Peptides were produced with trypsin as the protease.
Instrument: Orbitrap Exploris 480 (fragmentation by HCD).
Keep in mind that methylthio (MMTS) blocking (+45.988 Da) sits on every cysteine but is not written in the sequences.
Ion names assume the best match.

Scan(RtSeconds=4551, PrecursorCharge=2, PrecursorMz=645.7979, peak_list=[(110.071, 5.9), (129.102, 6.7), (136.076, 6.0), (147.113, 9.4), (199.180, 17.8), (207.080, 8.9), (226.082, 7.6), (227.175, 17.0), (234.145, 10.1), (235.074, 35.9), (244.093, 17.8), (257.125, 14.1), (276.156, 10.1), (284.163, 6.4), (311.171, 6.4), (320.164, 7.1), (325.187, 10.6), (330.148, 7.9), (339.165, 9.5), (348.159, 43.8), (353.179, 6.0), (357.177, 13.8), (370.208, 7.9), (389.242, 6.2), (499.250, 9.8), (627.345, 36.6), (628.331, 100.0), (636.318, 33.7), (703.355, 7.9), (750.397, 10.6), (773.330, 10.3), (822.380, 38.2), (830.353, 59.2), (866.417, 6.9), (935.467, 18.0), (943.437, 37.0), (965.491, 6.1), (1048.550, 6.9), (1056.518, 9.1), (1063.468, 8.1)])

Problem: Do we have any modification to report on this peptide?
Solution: Yes, the following: oxidation on M1.

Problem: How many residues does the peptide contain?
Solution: Number of residues: 12.

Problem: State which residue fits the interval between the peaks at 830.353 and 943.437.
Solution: That is a gap of 113.084, so it matches leucine or isoleucine (L/I) (residue mass 113.084).

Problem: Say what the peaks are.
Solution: 147.11 = y1; 234.15 = y2; 773.33 = y7; 830.35 = y8; 943.44 = y9; 1056.52 = y10; 235.07 = b2; 348.16 = b3; 129.10 = y1-H2O; 330.15 = b3-H2O; 207.08 = a2; 320.16 = a3; 136.08 = imm. Y

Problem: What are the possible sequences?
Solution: M[Oxidation]SLLGGGYCISK
Posterior probability: 0.99
Runners-up: none close

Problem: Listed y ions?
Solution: y1, y2, y7, y8, y9 and y10.